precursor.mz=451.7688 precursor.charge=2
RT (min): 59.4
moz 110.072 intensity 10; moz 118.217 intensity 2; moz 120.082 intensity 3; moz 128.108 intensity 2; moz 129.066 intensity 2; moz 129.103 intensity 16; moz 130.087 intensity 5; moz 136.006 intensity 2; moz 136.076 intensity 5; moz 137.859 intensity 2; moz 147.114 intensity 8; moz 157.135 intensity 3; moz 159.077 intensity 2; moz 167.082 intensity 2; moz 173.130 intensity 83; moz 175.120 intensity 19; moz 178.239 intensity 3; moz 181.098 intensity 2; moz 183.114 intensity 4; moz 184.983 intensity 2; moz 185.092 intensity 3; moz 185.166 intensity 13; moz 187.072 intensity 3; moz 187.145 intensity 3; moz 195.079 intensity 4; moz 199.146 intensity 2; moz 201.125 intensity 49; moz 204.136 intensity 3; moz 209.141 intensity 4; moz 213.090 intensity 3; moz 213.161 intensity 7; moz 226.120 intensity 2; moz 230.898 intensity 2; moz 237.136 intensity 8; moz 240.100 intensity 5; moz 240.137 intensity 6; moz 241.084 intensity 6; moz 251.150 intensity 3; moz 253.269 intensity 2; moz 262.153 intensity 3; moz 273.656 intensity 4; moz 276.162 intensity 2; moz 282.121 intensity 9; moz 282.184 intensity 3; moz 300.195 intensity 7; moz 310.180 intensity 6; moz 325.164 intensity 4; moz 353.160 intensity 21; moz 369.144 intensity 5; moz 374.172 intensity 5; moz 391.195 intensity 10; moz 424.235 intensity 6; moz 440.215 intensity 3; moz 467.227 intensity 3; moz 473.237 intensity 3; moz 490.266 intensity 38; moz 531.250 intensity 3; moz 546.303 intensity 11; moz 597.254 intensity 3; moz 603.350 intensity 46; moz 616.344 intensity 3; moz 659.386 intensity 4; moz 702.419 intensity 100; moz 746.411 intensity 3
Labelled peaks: y1 +R (175.120), y3 +SE (391.195), y4 +V (490.266), y5 +I (603.350), y6 +V (702.419), b2 +TV (201.125), b3 +V (300.195), y3-NH3 (374.172), y4-NH3 (473.237), b2-H2O (183.114), b3-H2O (282.184), a2 (173.130), int(VI-CO) (185.166), int(VV) (199.146), int(VI) (213.161)
Suggested sequence: TVVIVSER, high
Molecular formula: C39H71N11O13
Mass error: -0.3 ppm
Matched intensity: 63%
Cleavages seen: 5 of 7
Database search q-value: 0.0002
Precursor neutral mass: 901.523 Da
Order not shown by the fragments: T1-V2, S6-E7

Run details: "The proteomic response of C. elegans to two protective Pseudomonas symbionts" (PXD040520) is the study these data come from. Taxonomy: Caenorhabditis elegans. The study asks how two protective Pseudomonas isolates from the natural C. elegans microbiota change the host proteome. Wild-type worms were raised on peptone-free medium plates with lawns of P. lurida MYb11, P. fluorescens MYb115 or the control E. coli OP50, and were harvested as young adults, with four biological replicates per diet. Conditions of this sample: material: whole body; genotype: wild type; treatment: Pseudomonas lurida MYb11; time: 12 h post L4 (young adult); medium: peptone-free medium plates. Protein cleavage by trypsin. Instrument: Orbitrap Fusion Lumos, HCD.